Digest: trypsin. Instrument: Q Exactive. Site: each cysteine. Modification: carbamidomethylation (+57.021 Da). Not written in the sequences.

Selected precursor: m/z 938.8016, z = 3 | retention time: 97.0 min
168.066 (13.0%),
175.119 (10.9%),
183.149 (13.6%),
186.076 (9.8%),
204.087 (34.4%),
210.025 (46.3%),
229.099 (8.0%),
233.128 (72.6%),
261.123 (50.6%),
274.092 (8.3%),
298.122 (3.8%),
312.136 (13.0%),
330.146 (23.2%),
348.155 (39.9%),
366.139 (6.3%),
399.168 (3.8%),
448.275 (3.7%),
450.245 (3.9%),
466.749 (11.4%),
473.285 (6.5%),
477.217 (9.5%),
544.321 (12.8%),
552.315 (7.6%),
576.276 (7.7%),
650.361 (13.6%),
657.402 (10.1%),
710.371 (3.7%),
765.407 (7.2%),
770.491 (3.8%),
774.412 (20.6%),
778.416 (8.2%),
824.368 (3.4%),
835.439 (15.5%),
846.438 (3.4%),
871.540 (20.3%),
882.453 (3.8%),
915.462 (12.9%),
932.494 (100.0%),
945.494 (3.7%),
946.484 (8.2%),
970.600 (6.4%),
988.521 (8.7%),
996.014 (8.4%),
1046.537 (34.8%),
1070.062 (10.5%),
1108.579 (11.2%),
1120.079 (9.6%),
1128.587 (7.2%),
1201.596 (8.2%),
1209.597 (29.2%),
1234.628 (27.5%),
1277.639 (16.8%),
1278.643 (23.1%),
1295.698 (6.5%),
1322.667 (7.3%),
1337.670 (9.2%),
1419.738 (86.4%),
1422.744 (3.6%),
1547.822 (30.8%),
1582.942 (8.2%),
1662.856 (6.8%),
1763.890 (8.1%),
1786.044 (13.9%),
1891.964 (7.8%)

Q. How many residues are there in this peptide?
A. Its length is 24 residues.

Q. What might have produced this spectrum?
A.
1. PYSPMTFVQTDKPIYNPGQTVQFR | confident, 99%

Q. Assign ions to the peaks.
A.
- y(1), 175.119
- y(3), 450.245
- y(5), 650.361
- y(6), 778.416
- y(7), 835.439
- y(8), 932.494
- y(8)^2, 466.749
- y(9), 1046.537
- y(10), 1209.597
- y(12), 1419.738
- y(12)^2, 710.371
- y(13), 1547.822
- y(13)^2, 774.412
- y(14), 1662.856
- y(15), 1763.890
- y(15)^2, 882.453
- y(16), 1891.964
- y(16)^2, 946.484
- y(17)^2, 996.014
- y(19)^2, 1120.079
- y(22)^2, 1277.639
- b(2), 261.123
- b(3), 348.155
- b(7), 824.368
- y(8)-17, 915.462
- y(13)-18^2, 765.407
- b(3)-18, 330.146
- a(2), 233.128
- PM internal, 229.099
- PMTF internal, 477.217

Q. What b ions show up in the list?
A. b2, b3 and b7.

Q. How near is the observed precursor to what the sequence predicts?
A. The mass error is -0.6 ppm, as the calculated m/z is 938.8022.

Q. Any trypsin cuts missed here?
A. No missed cleavages.